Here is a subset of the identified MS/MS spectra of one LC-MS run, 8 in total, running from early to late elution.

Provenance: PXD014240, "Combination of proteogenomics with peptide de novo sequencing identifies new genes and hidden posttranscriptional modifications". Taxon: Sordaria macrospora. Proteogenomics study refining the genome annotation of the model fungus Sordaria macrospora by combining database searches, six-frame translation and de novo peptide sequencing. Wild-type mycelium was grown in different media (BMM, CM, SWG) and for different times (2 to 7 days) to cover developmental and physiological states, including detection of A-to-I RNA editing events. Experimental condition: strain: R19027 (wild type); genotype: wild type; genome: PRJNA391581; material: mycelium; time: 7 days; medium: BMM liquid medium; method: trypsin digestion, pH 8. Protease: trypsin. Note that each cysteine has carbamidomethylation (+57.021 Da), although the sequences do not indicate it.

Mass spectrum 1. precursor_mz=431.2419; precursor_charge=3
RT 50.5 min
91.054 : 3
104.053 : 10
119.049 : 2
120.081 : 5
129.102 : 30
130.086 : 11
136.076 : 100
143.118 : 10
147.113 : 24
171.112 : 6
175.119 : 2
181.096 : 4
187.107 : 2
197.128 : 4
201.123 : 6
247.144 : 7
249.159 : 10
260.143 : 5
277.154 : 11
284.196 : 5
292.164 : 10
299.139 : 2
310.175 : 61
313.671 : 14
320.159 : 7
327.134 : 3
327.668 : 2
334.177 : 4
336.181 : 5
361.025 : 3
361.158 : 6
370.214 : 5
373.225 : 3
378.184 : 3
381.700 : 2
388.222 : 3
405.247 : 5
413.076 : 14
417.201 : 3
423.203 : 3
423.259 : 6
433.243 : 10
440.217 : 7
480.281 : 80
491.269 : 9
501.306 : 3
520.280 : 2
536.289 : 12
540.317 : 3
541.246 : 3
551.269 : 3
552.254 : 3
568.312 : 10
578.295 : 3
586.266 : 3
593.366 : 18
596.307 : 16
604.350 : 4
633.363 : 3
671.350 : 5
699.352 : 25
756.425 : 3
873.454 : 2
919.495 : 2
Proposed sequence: MKLYYIGIYK
ID confidence: very strong, 99%
Next best: n/a
Assignments: [(104.05, "immonium M"), (129.10, "y1-H2O"), (130.09, "y1-NH3"), (136.08, "immonium Y"), (143.12, "int IG-CO"), (147.11, "y1"), (171.11, "int IG"), (249.16, "int LY-CO"), (260.14, "b2"), (277.15, "int LY"), (284.20, "int IGI"), (292.16, "y2-H2O"), (299.14, "int YY-CO"), (310.18, "y2"), (327.13, "int YY"), (334.18, "int YIG"), (373.23, "b3"), (405.25, "y3-H2O"), (423.26, "y3"), (440.22, "int LYY"), (480.28, "y4"), (536.29, "b4"), (568.31, "int KLYY"), (593.37, "y5"), (699.35, "b5"), (756.43, "y6"), (919.50, "y7")]

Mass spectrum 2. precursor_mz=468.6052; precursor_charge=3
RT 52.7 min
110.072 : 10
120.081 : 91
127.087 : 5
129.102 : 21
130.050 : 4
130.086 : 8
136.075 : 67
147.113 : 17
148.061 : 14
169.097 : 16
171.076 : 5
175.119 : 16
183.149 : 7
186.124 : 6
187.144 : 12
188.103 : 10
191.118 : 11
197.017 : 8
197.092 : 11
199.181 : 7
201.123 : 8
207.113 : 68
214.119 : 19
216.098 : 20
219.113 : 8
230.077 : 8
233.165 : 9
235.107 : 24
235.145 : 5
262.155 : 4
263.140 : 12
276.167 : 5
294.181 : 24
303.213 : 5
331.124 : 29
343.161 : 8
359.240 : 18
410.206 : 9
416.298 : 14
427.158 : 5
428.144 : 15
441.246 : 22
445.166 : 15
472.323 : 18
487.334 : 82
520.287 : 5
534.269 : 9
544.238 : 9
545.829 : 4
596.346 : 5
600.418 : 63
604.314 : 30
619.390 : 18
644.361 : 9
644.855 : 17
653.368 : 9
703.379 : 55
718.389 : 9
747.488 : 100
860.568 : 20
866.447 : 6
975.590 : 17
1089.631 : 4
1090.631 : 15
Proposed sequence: VNTNDIFIALRK
ID confidence: very strong, 99%
Next best: n/a
Assignments: [(120.08, "immonium F"), (129.10, "y1-H2O"), (130.09, "y1-NH3"), (147.11, "y1"), (186.12, "a2"), (197.09, "b2-NH3"), (214.12, "b2"), (303.21, "y2"), (331.12, "int TND"), (343.16, "int NDI"), (416.30, "y3"), (445.17, "int NTND"), (487.33, "y4"), (544.24, "b5"), (600.42, "y5"), (644.36, "y11-NH3++"), (747.49, "y6"), (860.57, "y7"), (975.59, "y8"), (1089.63, "y9")]

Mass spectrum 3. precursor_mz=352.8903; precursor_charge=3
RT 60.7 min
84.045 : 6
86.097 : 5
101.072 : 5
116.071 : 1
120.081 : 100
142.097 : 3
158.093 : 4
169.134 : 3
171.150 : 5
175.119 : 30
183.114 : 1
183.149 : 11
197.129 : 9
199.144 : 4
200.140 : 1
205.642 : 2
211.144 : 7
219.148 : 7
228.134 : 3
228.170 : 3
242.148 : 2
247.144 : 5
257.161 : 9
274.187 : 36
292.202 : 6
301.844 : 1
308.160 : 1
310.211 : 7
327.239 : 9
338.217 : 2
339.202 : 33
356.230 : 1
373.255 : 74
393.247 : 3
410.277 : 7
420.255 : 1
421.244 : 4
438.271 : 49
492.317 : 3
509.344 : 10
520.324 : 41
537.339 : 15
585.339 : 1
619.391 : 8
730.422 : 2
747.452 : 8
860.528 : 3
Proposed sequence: VPLQVFVVR
ID confidence: very strong, 99%
Next best: n/a
Assignments: [(84.05, "immonium Q-NH3"), (86.10, "immonium L/I"), (101.07, "immonium Q"), (120.08, "immonium F"), (158.09, "y1-NH3"), (169.13, "a2"), (171.15, "int VV-CO"), (175.12, "y1"), (183.15, "int PL-CO"), (197.13, "b2"), (199.14, "int VV"), (200.14, "int QV-CO"), (211.14, "int PL"), (219.15, "int VF-CO"), (228.13, "int QV"), (242.15, "int LQ"), (247.14, "int VF"), (257.16, "y2-NH3"), (274.19, "y2"), (292.20, "b3-H2O"), (310.21, "b3"), (339.20, "int PLQ"), (356.23, "y3-NH3"), (373.26, "y3"), (410.28, "a4"), (421.24, "b4-NH3"), (438.27, "b4"), (509.34, "a5"), (520.32, "y4"), (537.34, "b5"), (585.34, "int PLQVF"), (619.39, "y5"), (730.42, "y6-NH3"), (747.45, "y6"), (860.53, "y7")]

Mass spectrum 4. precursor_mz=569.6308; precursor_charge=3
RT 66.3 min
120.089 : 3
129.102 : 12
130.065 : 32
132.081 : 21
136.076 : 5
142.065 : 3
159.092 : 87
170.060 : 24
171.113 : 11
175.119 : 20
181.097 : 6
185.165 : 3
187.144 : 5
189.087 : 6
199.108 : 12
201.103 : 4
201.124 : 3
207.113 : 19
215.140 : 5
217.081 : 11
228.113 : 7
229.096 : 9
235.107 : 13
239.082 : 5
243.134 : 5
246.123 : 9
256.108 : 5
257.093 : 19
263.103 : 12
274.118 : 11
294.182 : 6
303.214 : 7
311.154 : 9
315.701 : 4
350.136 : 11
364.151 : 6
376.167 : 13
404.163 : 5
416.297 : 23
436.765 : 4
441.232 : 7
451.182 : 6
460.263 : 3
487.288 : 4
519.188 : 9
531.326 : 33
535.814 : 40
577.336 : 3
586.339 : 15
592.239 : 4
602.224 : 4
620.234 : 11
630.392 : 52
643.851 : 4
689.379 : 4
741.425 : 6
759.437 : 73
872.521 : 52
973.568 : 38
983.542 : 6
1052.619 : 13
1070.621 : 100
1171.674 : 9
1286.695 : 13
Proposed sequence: WSFDTPTLEVDLKR
ID confidence: very strong, 99%
Next best: n/a
Assignments: [(159.09, "immonium W"), (171.11, "int TP-CO"), (175.12, "y1"), (181.10, "int TP-H2O"), (187.14, "int TL-CO"), (189.09, "int DT-CO"), (199.11, "int TP"), (207.11, "int SF-CO"), (215.14, "int TL"), (217.08, "int DT"), (235.11, "int SF"), (243.13, "int LE"), (246.12, "a2"), (256.11, "b2-H2O"), (263.10, "int FD"), (274.12, "b2"), (303.21, "y2"), (315.70, "y5++"), (350.14, "int SFD"), (364.15, "int FDT"), (416.30, "y3"), (436.77, "y7++"), (441.23, "int PTLE"), (451.18, "int SFDT"), (487.29, "y8++"), (531.33, "y4"), (535.81, "y9++"), (577.34, "y10-H2O++"), (586.34, "y10++"), (630.39, "y5"), (643.85, "y11++"), (741.43, "y6-H2O"), (759.44, "y6"), (872.52, "y7"), (973.57, "y8"), (1052.62, "y9-H2O"), (1070.62, "y9"), (1171.67, "y10"), (1286.70, "y11")]

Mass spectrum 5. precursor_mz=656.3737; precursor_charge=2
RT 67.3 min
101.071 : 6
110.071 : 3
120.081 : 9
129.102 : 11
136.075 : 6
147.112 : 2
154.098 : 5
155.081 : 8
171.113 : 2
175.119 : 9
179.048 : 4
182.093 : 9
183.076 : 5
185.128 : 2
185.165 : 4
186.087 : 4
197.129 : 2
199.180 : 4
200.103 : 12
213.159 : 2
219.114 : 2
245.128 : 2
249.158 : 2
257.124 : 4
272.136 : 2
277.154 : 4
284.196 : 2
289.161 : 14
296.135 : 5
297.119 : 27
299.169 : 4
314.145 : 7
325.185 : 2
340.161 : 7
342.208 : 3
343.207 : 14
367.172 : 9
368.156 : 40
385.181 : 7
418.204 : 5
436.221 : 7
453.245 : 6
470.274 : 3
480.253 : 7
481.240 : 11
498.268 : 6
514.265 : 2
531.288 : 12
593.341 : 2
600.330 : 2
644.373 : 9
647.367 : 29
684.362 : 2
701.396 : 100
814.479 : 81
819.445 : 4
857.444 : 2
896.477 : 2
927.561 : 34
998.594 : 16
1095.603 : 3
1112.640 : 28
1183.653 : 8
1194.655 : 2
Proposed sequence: QANALIGLLENR
ID confidence: very strong, 99%
Next best: n/a
Assignments: [(101.07, "a1"), (171.11, "int IG"), (175.12, "y1"), (182.09, "b2-H2O"), (183.08, "b2-NH3"), (185.13, "int AL"), (186.09, "int AN"), (200.10, "b2"), (257.12, "int ANA"), (272.14, "y2-NH3"), (284.20, "int LIG"), (289.16, "y2"), (296.14, "b3-H2O"), (297.12, "b3-NH3"), (299.17, "int NAL"), (314.15, "b3"), (367.17, "b4-H2O"), (368.16, "b4-NH3"), (385.18, "b4"), (418.20, "y3"), (470.27, "a5"), (480.25, "b5-H2O"), (481.24, "b5-NH3"), (498.27, "b5"), (514.27, "y4-NH3"), (531.29, "y4"), (593.34, "b6-H2O"), (644.37, "y5"), (647.37, "precursor-H2O++"), (684.36, "y6-NH3"), (701.40, "y6"), (814.48, "y7"), (927.56, "y8"), (998.59, "y9"), (1095.60, "y10-NH3"), (1112.64, "y10")]

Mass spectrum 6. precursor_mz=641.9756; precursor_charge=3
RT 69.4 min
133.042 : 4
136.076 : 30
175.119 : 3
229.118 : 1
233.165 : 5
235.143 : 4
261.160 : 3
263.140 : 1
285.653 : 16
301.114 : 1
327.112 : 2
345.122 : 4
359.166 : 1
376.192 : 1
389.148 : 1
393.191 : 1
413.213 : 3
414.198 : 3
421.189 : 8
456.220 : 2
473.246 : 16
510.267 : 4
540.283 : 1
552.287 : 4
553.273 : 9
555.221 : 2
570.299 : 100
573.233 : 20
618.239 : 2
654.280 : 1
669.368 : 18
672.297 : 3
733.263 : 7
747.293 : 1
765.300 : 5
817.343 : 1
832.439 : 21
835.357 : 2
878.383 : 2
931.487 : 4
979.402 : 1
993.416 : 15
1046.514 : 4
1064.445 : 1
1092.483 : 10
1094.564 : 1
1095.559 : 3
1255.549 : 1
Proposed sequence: LFCPSCLDVYVPPNSR
ID confidence: very strong, 99%
Next best: n/a
Assignments: [(133.04, "immonium C(cam)"), (136.08, "immonium Y"), (175.12, "y1"), (229.12, "int LD"), (233.17, "a2"), (235.14, "int VY-CO"), (261.16, "b2"), (263.14, "int VY"), (285.65, "y5++"), (327.11, "int CPS-H2O"), (345.12, "int CPS"), (359.17, "y3-NH3"), (376.19, "y3"), (389.15, "int CLD"), (393.19, "a3"), (421.19, "b3"), (456.22, "y4-NH3"), (473.25, "y4"), (552.29, "y5-H2O"), (553.27, "y5-NH3"), (570.30, "y5"), (573.23, "int PSCLD"), (669.37, "y6"), (672.30, "int PSCLDV"), (747.29, "b6-H2O"), (765.30, "b6"), (832.44, "y7"), (878.38, "b7"), (931.49, "y8"), (993.42, "b8"), (1046.51, "y9"), (1092.48, "b9"), (1255.55, "b10")]

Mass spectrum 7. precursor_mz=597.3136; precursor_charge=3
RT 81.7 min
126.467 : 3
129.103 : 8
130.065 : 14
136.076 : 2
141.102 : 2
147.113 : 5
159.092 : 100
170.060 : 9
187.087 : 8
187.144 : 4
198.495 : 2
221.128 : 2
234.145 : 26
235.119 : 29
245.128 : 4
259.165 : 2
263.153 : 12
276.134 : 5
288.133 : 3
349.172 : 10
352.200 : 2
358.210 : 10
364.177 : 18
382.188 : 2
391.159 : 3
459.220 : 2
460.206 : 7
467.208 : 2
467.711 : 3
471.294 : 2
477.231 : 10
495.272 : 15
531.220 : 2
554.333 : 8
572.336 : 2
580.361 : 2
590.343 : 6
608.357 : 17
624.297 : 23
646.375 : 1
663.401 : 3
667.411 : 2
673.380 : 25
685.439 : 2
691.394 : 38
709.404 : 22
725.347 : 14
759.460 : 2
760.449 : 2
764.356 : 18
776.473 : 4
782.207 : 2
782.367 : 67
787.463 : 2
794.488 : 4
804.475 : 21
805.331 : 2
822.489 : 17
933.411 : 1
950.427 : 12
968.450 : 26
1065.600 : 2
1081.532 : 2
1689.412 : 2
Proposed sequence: HPFLITLWGTFQDSK
ID confidence: very strong, 99%
Next best: n/a
Assignments: [(129.10, "y1-H2O"), (147.11, "y1"), (159.09, "immonium W"), (234.15, "y2"), (235.12, "b2"), (245.13, "int PF"), (276.13, "int FQ"), (349.17, "y3"), (358.21, "int PFL"), (364.18, "b3-H2O"), (382.19, "b3"), (391.16, "int FQD"), (459.22, "y4-H2O"), (460.21, "y4-NH3"), (471.29, "int PFLI"), (477.23, "y4"), (495.27, "b4"), (580.36, "a5"), (590.34, "b5-H2O"), (608.36, "b5"), (624.30, "y5"), (691.39, "b6-H2O"), (709.40, "b6"), (725.35, "y6"), (764.36, "y7-H2O"), (782.37, "y7"), (794.49, "a7"), (804.48, "b7-H2O"), (822.49, "b7"), (950.43, "y8-H2O"), (968.45, "y8"), (1065.60, "b9"), (1081.53, "y9")]

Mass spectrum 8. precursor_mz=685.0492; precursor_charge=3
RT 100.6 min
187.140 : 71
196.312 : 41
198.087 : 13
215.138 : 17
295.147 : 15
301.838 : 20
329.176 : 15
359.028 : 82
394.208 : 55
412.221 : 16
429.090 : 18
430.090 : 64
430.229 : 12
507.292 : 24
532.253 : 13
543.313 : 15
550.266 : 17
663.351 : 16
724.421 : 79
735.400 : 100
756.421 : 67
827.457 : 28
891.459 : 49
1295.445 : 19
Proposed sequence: TLNTLPPAQLLDILQQM[+15.9949]K
ID confidence: strong, 90%
Next best: n/a
Assignments: [(215.14, "b2"), (394.21, "int PPAQ"), (412.22, "b4-H2O"), (430.23, "b4"), (507.29, "int PPAQL"), (532.25, "y4-H2O"), (543.31, "b5"), (550.27, "y4"), (663.35, "y5"), (827.46, "y7-CH4SO"), (891.46, "y7")]